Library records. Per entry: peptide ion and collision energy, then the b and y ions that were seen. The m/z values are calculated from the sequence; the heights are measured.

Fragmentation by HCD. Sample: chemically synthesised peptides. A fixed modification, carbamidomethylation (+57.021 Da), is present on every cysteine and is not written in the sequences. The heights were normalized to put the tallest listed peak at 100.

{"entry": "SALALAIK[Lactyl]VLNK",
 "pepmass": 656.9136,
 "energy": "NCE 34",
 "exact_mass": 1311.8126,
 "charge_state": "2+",
 "mzs": [272.16,857.55,786.51,343.20,970.63,673.42,261.16,1041.67,473.31,374.24,159.08,527.32,456.28,147.11,1154.75,840.52,640.40,429.28,393.76],
 "intensities": [100.0,78.8,58.4,56.4,55.8,46.7,41.1,40.9,36.5,34.6,33.0,16.6,16.2,13.2,6.0,5.7,4.0,2.1,1.7],
 "ion": ["b3","y7","y6","b4","y8","y5","y2","y9","y4","y3","b2","b6","b5","y1","y10","b8","b7","y7 2+","y6 2+"]}

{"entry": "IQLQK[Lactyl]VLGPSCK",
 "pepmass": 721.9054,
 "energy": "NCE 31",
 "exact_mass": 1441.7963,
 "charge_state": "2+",
 "mzs": [242.15,147.11,548.25,355.23,782.48,683.41,1088.58,648.85,380.70,960.52,394.18],
 "intensities": [100.0,24.1,16.0,6.8,4.2,3.2,2.5,2.2,1.2,0.5,0.3],
 "ion": ["b2","y1","y5","b3","b6","b5","y9","b11 2+","y7 2+","y8","y3"]}

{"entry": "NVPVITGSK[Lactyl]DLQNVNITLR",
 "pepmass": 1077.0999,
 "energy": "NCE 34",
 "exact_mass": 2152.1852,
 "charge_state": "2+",
 "mzs": [1630.88,1529.83,1185.66,1070.63,389.25,616.38,957.55,829.49,214.12,1743.96,1472.81,1385.77,175.12,311.17,715.45,1940.08,288.20,502.33,410.24,970.54,523.32,1843.03,624.37,1324.71,872.48,1438.75,815.94,693.39,542.29,681.39,769.41,768.43,765.42],
 "intensities": [100.0,87.4,63.1,51.7,47.6,43.8,41.5,38.2,32.5,31.7,29.1,28.8,28.7,26.8,18.5,14.5,12.2,11.9,11.2,10.1,7.0,5.7,3.8,3.5,2.8,2.0,2.0,1.9,1.7,1.4,1.2,1.1,1.0],
 "ion": ["y14","y13","y10","y9","y3","y5","y8","y7","b2","y15","y12","y11","y1","b3","y6","y17","y2","y4","b4","y17 2+","b5","y16","b6","b12","y15 2+","b13","y14 2+","y11 2+","b10 2+","b7","b14 2+","b8","y13 2+"]}

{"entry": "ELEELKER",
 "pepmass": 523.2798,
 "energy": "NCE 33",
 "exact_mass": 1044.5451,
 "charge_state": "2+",
 "mzs": [803.43,674.38,545.34,432.26,175.12,243.13,372.18,916.51,304.16],
 "intensities": [100.0,91.9,69.8,64.2,51.1,28.8,9.0,4.4,1.2],
 "ion": ["y6","y5","y4","y3","y1","b2","b3","y7","y2"]}

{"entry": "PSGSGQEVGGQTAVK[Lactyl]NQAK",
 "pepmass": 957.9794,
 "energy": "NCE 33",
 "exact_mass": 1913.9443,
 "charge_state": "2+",
 "mzs": [1173.62,660.37,460.25,1272.69,643.27,742.34,931.52,1401.73,514.23,759.44,1116.60,830.47,218.15,329.15,346.21,1255.59,242.11,1586.81,147.11,984.44,1059.58,185.09,386.17,1455.71,1156.52,1085.49,1569.75,1730.87,1529.79,799.36,1673.85],
 "intensities": [100.0,66.2,52.2,43.0,37.4,31.6,29.2,25.0,23.2,20.6,20.6,19.1,16.9,15.4,13.4,12.1,10.2,9.7,8.6,8.4,6.9,6.8,6.7,6.5,5.9,5.7,5.4,5.3,5.0,4.1,3.1],
 "ion": ["y11","y5","y4","y12","b7","b8","y8","y13","b6","y6","y10","y7","y2","b4","y3","b14","b3","y15","y1","b11","y9","b2","b5","b15","b13","b12","b16","y17","y14","b9","y16"]}

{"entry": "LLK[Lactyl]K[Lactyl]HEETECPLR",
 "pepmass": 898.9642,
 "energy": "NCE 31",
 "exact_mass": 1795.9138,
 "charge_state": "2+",
 "mzs": [427.29,175.12,385.26,893.51,627.41,764.47,1252.64,1022.55,227.18,785.88,1123.60,685.82,288.20,585.76,1412.67,545.29,1683.84,452.71,755.37],
 "intensities": [100.0,65.2,45.8,20.7,18.8,18.4,9.3,8.1,6.9,6.8,5.1,3.9,3.8,3.1,2.4,1.9,1.4,0.9,0.8],
 "ion": ["b3","y1","y3","b6","b4","b5","b9","b7","b2","y11 2+","b8","y10 2+","y2","y9 2+","b10","y4","y12","y7 2+","b11 2+"]}

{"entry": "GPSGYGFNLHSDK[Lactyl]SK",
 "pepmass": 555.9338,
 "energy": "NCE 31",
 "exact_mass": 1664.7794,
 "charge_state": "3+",
 "mzs": [155.08,756.36,602.80,773.38,636.32,712.84,684.33,242.11,434.26,234.14,147.11,886.46,500.76,1000.51,387.19,574.29,549.29,1204.60,299.14,1147.57,443.74,519.22,780.33,804.89,760.34,616.77,666.29,515.74],
 "intensities": [100.0,84.3,68.8,62.9,55.1,45.9,33.9,23.0,19.8,19.2,19.0,16.7,16.6,16.5,16.2,13.6,12.5,12.3,7.5,7.4,2.3,1.2,1.1,0.9,0.7,0.5,0.5,0.1],
 "ion": ["b2","y13 2+","y10 2+","y6","y5","y12 2+","y11 2+","b3","y3","y2","y1","y7","y8 2+","y8","y6 2+","y9 2+","y4","y10","b4","y9","y7 2+","b6","b8","y14 2+","b14 2+","b12 2+","b7","b10 2+"]}

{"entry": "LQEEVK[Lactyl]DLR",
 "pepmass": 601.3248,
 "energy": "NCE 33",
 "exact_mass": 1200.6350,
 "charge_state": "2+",
 "mzs": [960.50,288.20,242.15,831.46,603.35,702.41,175.12,403.23,1088.56,371.19,500.24,302.18,351.71,400.21,544.78],
 "intensities": [100.0,38.7,27.3,26.5,21.6,17.8,14.6,11.2,5.6,5.1,1.5,1.3,1.2,1.2,1.1],
 "ion": ["y7","y2","b2","y6","y4","y5","y1","y3","y8","b3","b4","y4 2+","y5 2+","b6 2+","y8 2+"]}

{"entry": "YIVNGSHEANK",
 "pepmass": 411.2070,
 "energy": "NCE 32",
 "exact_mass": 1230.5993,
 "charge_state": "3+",
 "mzs": [478.23,428.70,856.39,742.35,277.15,147.11,461.24,598.29,371.68,332.19,534.78,261.16,685.33,299.65,343.17,955.46,971.46],
 "intensities": [100.0,81.1,64.0,50.7,31.6,25.4,21.9,21.4,17.6,15.0,12.6,11.6,10.2,9.0,6.4,5.9,0.5],
 "ion": ["y9 2+","y8 2+","y8","y7","b2","y1","y4","y5","y7 2+","y3","y10 2+","y2","y6","y5 2+","y6 2+","y9","b9"]}

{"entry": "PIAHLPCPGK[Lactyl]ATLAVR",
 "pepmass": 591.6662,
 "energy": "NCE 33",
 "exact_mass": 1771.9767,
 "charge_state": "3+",
 "mzs": [630.39,984.58,532.32,559.36,887.53,492.80,830.51,419.24,175.12,458.31,345.22,211.14,315.19,629.38,266.67,282.18,274.19],
 "intensities": [100.0,60.0,58.9,50.7,35.9,31.9,27.9,27.5,23.7,22.5,12.5,6.9,5.0,3.7,3.6,3.4,2.6],
 "ion": ["y6","y9","b5","y5","y8","y9 2+","y7","b4","y1","y4","y3","b2","b6 2+","b6","b5 2+","b3","y2"]}

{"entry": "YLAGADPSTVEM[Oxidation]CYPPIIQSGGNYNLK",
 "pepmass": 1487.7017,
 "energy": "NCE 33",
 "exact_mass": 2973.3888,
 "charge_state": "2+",
 "mzs": [1400.75,852.42,1093.56,980.48,765.39,374.24,1303.70,591.28,277.15,1563.82,260.20],
 "intensities": [100.0,38.8,26.0,18.2,17.5,17.4,16.6,14.4,11.8,11.3,9.3],
 "ion": ["y13","y8","y10","y9","y7","y3","y12","b6","b2","y14","y2"]}

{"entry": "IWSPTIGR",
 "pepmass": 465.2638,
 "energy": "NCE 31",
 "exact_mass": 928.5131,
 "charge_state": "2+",
 "mzs": [630.36,543.32,300.17,816.44,175.12,446.27,387.20,585.30,232.14,345.22,315.68],
 "intensities": [100.0,47.7,31.1,22.4,16.9,6.6,5.8,4.4,4.4,3.1,1.8],
 "ion": ["y6","y5","b2","y7","y1","y4","b3","b5","y2","y3","y6 2+"]}